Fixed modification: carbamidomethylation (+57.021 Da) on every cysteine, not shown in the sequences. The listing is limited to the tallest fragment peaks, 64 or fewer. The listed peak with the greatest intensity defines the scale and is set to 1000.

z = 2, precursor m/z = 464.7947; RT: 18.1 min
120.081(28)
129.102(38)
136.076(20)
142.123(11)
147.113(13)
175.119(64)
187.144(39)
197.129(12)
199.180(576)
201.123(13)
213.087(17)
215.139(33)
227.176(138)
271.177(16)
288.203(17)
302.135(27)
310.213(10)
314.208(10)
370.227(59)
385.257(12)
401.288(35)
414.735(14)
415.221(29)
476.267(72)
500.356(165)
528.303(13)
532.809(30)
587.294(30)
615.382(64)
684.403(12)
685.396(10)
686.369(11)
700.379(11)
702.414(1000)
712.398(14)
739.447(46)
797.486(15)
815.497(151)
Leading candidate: IISDVLIR
Probability correct: 99%
PTMs: none
Mass error: -0.5 ppm
Intensity explained: 82%
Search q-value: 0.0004
Taxon: Mus musculus
Measured neutral mass: 927.575 Da
Stretches of unproven order: none
Interpreted peaks:
- 175.12: y1
- 199.18: a2
- 201.12: internal-IS
- 227.18: b2
- 271.18: y2-NH3
- 288.20: y2
- 302.14: internal-SDV
- 314.21: b3
- 401.29: y3
- 415.22: internal-ISDV
- 500.36: y4
- 528.30: b5
- 615.38: y5
- 684.40: y6-H2O
- 702.41: y6
- 797.49: y7-H2O
- 815.50: y7

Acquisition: Taxonomy: Mus musculus. Adult mouse testis lysate in nondenaturing buffer; IP with anti-SMG6, anti-SMG7 or rabbit IgG on Dynabeads Protein G; washed; nanoLC (C18, 30 min gradient) Orbitrap MS with HCD data-dependent acquisition. Conditions of this sample: material: chromatoid body from testis; genotype: control (Smg6 floxed, Ngn3-Cre negative); extract: DDX4 immunoprecipitation (chromatoid body isolation). Digestion was done with trypsin. Spectra were recorded on LTQ Orbitrap Elite using HCD fragmentation.